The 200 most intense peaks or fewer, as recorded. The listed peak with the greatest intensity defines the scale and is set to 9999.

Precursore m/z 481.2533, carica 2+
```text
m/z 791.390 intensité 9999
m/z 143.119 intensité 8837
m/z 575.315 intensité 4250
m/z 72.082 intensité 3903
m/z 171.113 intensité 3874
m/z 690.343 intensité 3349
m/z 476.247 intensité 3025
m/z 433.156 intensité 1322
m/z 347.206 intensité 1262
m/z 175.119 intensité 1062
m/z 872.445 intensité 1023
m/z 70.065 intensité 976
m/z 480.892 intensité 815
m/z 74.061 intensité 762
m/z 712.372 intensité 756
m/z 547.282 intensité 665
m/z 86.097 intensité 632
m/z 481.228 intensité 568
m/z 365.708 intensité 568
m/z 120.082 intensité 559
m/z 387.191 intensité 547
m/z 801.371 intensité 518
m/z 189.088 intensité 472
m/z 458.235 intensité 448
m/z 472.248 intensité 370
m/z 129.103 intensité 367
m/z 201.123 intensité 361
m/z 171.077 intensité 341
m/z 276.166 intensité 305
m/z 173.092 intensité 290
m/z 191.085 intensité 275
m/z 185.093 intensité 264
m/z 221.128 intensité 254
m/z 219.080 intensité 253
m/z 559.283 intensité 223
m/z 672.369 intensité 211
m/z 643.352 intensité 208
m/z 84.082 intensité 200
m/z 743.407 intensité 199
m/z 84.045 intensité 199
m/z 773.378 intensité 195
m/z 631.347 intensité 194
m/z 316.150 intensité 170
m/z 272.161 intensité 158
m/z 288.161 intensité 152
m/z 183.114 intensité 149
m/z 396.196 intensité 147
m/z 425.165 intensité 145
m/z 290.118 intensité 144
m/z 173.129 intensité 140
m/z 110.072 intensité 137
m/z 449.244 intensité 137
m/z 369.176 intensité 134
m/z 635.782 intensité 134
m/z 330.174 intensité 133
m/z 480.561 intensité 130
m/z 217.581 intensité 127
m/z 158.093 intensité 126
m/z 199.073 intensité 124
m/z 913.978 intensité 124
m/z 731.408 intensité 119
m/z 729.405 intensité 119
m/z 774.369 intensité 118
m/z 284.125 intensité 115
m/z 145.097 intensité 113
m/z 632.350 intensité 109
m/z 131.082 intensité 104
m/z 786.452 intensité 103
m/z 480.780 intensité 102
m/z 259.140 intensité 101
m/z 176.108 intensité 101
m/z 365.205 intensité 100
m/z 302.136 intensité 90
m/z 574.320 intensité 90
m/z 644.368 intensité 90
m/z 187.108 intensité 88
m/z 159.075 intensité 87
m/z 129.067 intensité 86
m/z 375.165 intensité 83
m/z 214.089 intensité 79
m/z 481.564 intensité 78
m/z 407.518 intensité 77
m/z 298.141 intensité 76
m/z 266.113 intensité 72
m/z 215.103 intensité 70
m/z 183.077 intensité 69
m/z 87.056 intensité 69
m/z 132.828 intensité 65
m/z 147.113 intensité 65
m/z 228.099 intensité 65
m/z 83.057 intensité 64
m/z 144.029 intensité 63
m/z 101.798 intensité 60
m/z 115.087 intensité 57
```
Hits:
- AVTDVEATR, 99%
Mods: none | Monoisotopic mass: 960.4876 Da | Bond coverage: 7 of 8 | Source protein: Copine-1 (CPNE1, Q99829) | Location: 424-432 | Protein's organism: Homo sapiens | Stretches of unproven order: A1-V2
Marked peaks:
* 791.390 = y7
* 143.119 = a2
* 575.315 = y5
* 72.082 = imm. V
* 171.113 = b2
* 690.343 = y6
* 476.247 = y4
* 347.206 = y3
* 175.119 = y1
* 872.445 = y8-H2O
* 74.061 = imm. T
* 387.191 = b4
* 458.235 = y4-H2O
* 472.248 = precursor-H2O 2+
* 201.123 = int. VT
* 276.166 = y2
* 173.092 = int. AT
* 84.045 = imm. E-H2O
* 773.378 = y7-H2O
* 316.150 = int. VTD
* 272.161 = b3
* 288.161 = y5 2+
* 183.114 = int. VT-H2O
* 396.196 = y7 2+
* 173.129 = int. VT-CO
* 369.176 = b4-H2O
* 330.174 = y3-NH3
* 158.093 = y1-NH3
* 774.369 = y7-NH3
* 284.125 = int. EAT-H2O
* 145.097 = int. AT-CO
* 259.140 = y2-NH3
* 302.136 = int. EAT
* 187.108 = int. DV-CO
* 298.141 = int. VTD-H2O
* 215.103 = int. DV

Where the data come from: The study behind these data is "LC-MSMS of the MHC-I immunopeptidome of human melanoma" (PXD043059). In terms of species, the sample is from Homo sapiens. Tissue or cell lysis in CHAPS buffer, MHC I immunoprecipitation with W6/32 antibody beads, acid elution, C18 stage-tip peptide isolation; nanoLC-MS/MS on Orbitrap (Q Exactive HF / HF-X), positive mode, data-dependent acquisition. Sample details: extract: MHC class I immunoprecipitated peptides. Peptides analyzed as is, no protease digest.